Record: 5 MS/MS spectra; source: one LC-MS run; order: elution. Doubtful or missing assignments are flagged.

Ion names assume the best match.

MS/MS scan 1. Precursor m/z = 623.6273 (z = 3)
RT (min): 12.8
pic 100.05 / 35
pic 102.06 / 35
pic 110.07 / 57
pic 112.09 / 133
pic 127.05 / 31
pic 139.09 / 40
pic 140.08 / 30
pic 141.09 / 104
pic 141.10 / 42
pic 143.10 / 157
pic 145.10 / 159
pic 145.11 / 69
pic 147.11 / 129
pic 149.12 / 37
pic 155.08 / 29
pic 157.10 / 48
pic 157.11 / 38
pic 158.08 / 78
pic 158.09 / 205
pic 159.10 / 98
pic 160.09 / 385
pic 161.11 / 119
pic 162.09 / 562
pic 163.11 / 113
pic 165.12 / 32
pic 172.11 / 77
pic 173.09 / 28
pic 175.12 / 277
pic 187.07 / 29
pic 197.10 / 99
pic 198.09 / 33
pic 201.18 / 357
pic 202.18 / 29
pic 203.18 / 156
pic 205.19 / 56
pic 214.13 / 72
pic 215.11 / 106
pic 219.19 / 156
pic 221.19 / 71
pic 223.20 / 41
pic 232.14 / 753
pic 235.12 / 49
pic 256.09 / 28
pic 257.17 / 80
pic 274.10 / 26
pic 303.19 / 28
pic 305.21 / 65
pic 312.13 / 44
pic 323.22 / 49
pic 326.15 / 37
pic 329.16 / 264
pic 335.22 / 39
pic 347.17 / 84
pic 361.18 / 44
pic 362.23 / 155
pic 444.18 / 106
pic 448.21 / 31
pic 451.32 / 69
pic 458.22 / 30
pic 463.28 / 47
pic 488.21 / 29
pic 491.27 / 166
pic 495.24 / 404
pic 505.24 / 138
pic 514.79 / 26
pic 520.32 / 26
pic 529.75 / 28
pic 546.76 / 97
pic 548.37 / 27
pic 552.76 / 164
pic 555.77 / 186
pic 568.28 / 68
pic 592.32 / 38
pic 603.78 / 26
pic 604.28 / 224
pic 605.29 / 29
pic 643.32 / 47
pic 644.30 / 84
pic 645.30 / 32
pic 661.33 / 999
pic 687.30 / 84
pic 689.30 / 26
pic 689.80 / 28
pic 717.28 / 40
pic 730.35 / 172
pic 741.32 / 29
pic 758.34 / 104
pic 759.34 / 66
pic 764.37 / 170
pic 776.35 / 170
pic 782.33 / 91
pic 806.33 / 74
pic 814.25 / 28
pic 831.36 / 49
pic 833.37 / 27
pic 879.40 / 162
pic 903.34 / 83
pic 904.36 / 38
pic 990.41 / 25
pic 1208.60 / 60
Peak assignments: 175.12 [y1+ +R], 232.14 [y2+ +G], 361.18 [y3+ +E], 448.21 [y4+ +S], 505.24 [y5+ +G], 661.33 [y7+ +GV], 776.35 [y8+ +D], 495.24 [y10++ +GR], 552.76 [y11++ +D], 689.30 [y14++ +TGD], 362.23 [b1+ +(+304.21)-G], 491.27 [b2+ +E], 592.32 [b3+ +T], 764.37 [b5+ +GD], 879.40 [b6+ +D], 546.76 [b8++ +GR], 604.28 [b9++ +D], 157.11 [y1-H2O+], 158.09 [y1-NH3+], 214.13 [y2-H2O+], 215.11 [y2-NH3+], 488.21 [y5-NH3+], 643.32 [y7-H2O+], 644.30 [y7-NH3+], 758.34 [y8-H2O+], 458.22 [y9-NH3++], 463.28 [a2+], 157.10 [int. GV], 187.07 [int. EG], 256.09 [int. TGD-H2O], 274.10 [int. TGD], 329.16 [int. DGR], 444.18 [int. DDGR], 102.06 [immonium E], 112.09 [immonium R-NH3], 689.80 [y14++ M+1]
Candidate peptides:
1. (+304.21)-GETGDDGRDGVGSEGR with an M+1 precursor (secure)
Organism: Homo sapiens | Residues whose order the peaks leave open: G4-D5, G7-R8, G10-V11

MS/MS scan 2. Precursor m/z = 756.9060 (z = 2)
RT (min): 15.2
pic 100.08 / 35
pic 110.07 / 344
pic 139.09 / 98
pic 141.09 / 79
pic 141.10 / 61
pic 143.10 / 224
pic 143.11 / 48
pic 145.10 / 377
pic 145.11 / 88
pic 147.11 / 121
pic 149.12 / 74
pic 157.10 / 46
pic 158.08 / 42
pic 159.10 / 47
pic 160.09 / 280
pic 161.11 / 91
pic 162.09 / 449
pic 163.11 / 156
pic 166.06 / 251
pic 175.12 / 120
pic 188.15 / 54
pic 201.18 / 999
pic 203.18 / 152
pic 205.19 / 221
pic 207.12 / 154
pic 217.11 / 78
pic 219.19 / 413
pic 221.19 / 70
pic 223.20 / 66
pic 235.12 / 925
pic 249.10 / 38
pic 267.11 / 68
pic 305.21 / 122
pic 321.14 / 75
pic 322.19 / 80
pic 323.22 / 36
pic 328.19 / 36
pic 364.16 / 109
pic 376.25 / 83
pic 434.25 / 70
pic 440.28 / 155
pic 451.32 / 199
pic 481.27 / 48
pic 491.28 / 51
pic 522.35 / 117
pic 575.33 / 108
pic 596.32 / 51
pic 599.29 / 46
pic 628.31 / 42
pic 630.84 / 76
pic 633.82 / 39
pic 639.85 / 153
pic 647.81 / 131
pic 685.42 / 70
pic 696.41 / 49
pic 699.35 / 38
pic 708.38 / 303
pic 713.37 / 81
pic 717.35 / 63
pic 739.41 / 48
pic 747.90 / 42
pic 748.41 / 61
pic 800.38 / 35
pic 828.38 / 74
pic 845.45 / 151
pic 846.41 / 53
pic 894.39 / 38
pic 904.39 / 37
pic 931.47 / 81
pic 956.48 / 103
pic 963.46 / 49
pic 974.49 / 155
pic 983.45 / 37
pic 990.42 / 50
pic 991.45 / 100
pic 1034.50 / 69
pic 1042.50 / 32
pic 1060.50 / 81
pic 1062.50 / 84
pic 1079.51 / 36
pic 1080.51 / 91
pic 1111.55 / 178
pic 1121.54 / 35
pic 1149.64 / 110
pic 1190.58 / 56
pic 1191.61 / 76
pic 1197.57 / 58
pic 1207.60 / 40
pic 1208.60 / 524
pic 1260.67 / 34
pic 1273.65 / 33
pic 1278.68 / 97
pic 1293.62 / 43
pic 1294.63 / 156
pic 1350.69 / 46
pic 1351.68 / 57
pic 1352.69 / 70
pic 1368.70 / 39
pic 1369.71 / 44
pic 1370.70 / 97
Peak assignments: 451.32 [y1+ +K(+304.21)], 522.35 [y2+ +A], 685.42 [y3+ +Y], 845.45 [y4+ +C(+57.02)], 974.49 [y5+ +E], 1111.55 [y6+ +H], 828.38 [b4+], 991.45 [b5+ +Y], 1062.50 [b6+ +A], 956.48 [y5-H2O+], 963.46 [a5+], 1034.50 [a6+], 747.90 [precursor-H2O++], 748.41 [precursor-NH3++], 110.07 [immonium H]
Candidate peptides:
1. (+304.21)-PHEC(+57.02)YAK(+304.21) (probable)
Precursor error: -2.7 ppm | Organism: Homo sapiens | Residues whose order the peaks leave open: none

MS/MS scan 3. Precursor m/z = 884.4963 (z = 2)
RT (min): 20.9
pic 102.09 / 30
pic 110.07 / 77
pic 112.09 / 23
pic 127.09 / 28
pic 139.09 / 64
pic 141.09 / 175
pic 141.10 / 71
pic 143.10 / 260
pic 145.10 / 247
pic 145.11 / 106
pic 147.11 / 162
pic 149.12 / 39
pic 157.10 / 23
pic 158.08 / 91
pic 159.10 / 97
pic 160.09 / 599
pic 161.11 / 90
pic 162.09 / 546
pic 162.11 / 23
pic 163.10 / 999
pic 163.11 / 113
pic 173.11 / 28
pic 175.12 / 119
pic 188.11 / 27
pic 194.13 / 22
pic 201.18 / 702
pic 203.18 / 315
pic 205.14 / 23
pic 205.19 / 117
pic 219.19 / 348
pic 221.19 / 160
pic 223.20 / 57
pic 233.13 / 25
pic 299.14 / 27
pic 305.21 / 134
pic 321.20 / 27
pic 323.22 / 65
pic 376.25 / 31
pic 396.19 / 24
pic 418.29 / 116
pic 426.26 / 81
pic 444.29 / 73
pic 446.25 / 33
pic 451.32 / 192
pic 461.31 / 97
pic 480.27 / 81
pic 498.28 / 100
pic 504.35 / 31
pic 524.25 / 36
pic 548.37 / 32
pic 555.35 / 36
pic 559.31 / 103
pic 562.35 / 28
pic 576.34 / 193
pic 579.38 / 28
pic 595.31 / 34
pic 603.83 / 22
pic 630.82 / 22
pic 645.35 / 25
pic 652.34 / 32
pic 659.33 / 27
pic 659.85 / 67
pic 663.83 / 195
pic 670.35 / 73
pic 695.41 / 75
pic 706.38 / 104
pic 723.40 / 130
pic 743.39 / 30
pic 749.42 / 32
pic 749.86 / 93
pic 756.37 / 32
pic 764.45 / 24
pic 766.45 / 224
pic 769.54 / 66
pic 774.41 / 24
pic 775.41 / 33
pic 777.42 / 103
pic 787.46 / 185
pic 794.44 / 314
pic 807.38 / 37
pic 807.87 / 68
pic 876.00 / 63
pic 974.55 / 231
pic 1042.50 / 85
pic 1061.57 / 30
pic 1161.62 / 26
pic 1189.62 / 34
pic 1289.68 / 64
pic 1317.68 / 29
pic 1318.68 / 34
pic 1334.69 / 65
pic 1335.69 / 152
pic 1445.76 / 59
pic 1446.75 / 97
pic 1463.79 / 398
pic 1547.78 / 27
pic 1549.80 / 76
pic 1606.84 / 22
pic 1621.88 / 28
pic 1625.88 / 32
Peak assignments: 451.32 [y1+ +K(+304.21)], 579.38 [y2+ +Q], 764.45 [y4+ +GQ], 974.55 [y6+ +PP(+15.99)], 461.31 [b1+ +(+304.21)-R], 576.34 [b2+ +D], 723.40 [b3+ +F], 794.44 [b4+ +A], 446.25 [b5++ +P], 1061.57 [b7+ +P(+15.99)G], 1189.62 [b8+ +Q], 595.31 [b8++], 1317.68 [b9+ +Q], 659.33 [b9++], 562.35 [y2-NH3+], 1289.68 [y9-H2O+], 559.31 [b2-NH3+], 706.38 [b3-NH3+], 777.42 [b4-NH3+], 695.41 [a3+], 766.45 [a4+], 1161.62 [a8+], 112.09 [immonium R-NH3], 305.21 [cleaved tag], 1318.68 [b9+ M+1]
Candidate peptides:
1. (+304.21)-RDFAPP(+15.99)GQQK(+304.21) (favoured)

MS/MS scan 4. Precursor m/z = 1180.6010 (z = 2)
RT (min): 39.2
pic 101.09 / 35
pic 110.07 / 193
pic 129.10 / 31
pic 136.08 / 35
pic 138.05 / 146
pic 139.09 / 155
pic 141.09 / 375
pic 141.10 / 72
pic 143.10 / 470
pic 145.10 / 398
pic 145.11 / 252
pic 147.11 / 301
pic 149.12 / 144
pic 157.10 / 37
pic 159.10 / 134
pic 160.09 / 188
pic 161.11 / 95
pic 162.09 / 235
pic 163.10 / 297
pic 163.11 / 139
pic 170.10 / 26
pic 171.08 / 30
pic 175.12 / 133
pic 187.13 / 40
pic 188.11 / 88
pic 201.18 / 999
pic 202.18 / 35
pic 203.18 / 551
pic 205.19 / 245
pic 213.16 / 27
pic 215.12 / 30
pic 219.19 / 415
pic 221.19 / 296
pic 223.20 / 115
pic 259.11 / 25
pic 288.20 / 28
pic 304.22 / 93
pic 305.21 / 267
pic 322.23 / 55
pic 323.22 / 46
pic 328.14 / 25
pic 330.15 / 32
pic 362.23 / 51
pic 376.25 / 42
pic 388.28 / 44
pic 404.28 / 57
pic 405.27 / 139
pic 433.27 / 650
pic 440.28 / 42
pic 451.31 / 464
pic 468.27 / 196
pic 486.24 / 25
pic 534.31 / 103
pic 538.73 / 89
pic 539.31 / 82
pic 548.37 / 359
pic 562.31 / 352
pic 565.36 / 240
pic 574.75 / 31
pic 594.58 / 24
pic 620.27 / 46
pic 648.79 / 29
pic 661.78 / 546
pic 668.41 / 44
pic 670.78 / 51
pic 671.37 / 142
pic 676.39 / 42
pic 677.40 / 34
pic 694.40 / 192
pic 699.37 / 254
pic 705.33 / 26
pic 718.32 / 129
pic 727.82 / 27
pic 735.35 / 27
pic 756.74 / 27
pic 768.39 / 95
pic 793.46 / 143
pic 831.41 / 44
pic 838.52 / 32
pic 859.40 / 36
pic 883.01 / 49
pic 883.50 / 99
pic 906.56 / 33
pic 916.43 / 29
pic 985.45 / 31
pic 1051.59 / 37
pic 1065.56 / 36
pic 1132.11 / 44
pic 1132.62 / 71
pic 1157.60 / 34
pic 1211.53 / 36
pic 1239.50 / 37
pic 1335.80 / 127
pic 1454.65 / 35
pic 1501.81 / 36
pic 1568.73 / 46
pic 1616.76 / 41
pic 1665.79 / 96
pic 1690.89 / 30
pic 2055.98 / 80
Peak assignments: 451.31 [y1+ +K(+304.21)], 565.36 [y2+ +N], 694.40 [y3+ +E], 793.46 [y4+ +V], 906.56 [y5+ +L], 433.27 [b1+ +(+304.21)-Q], 562.31 [b2+ +E], 699.37 [b3+ +H], 859.40 [b4+ +C(+57.02)], 916.43 [b5+ +G], 1239.50 [b7+ +C(+57.02)Y], 620.27 [b7++], 670.78 [b8++ +T], 1665.79 [b11+ +LLV], 676.39 [y3-H2O+], 661.78 [b8-H2O++], 718.32 [b9-H2O++], 405.27 [a1+], 534.31 [a2+], 671.37 [a3+], 110.07 [immonium H], 136.08 [immonium Y], 305.21 [cleaved tag]
Candidate peptides:
1. (+304.21)-QEHC(+57.02)GC(+57.02)YTLLVENK(+304.21) with an M+1 precursor (secure)
Organism: Homo sapiens | Residues whose order the peaks leave open: C6-Y7

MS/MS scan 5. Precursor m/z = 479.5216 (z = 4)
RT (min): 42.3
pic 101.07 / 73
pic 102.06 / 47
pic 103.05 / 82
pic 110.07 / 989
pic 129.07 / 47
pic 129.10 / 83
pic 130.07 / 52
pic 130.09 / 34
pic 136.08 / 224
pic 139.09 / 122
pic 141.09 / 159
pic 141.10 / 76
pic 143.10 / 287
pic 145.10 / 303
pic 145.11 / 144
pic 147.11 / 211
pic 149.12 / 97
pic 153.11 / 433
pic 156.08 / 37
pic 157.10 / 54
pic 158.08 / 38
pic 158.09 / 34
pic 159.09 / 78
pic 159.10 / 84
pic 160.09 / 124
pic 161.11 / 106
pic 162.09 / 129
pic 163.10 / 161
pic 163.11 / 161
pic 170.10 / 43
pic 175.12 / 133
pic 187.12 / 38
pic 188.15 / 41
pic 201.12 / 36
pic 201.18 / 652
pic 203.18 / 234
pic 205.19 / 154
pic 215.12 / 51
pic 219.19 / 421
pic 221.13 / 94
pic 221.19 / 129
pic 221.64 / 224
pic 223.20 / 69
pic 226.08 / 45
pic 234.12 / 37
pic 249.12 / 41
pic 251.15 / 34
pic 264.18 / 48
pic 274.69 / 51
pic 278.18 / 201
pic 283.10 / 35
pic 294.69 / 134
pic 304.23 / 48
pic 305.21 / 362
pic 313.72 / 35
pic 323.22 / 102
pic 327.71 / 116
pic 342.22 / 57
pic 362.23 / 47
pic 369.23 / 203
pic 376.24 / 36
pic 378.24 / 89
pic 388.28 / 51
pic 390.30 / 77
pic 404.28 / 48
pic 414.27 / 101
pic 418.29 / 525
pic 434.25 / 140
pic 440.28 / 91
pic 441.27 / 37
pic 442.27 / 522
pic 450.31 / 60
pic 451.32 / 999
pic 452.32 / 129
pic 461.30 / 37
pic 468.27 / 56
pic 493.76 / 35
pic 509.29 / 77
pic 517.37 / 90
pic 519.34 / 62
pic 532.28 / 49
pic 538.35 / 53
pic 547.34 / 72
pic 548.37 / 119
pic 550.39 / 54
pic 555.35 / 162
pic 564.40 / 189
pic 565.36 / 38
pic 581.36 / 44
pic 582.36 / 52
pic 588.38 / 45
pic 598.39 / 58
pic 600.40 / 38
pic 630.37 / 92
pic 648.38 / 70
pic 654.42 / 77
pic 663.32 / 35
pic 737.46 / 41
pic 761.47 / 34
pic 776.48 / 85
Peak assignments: 451.32 [y1+ +K(+304.21)], 598.39 [y2+ +F], 442.27 [b1+ +(+304.21)-H], 221.64 [b1++], 555.35 [b2+ +I], 278.18 [b2++], 654.42 [b3+ +V], 327.71 [b3++], 378.24 [b4++ +T], 509.29 [b6++ +FD], 581.36 [y2-NH3+], 737.46 [b4-H2O+], 369.23 [b4-H2O++], 414.27 [a1+], 101.07 [immonium Q], 110.07 [immonium H], 305.21 [cleaved tag], 582.36 [y2-NH3+ M+1]
Candidate peptides:
1. (+304.21)-HIVTFDGQNFK(+304.21) with an M+1 precursor (probable)
Organism: Homo sapiens | Residues whose order the peaks leave open: F5-D6, G7-N9

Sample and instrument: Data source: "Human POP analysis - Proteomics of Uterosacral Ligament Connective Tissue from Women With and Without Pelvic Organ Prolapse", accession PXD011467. Source organism: Homo sapiens. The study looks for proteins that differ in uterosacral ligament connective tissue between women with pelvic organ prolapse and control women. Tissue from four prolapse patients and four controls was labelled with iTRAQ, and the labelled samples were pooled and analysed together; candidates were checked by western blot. Recorded for this sample: material: uterosacral ligament connective tissue. Proteins were digested with trypsin. Data acquired on Q Exactive.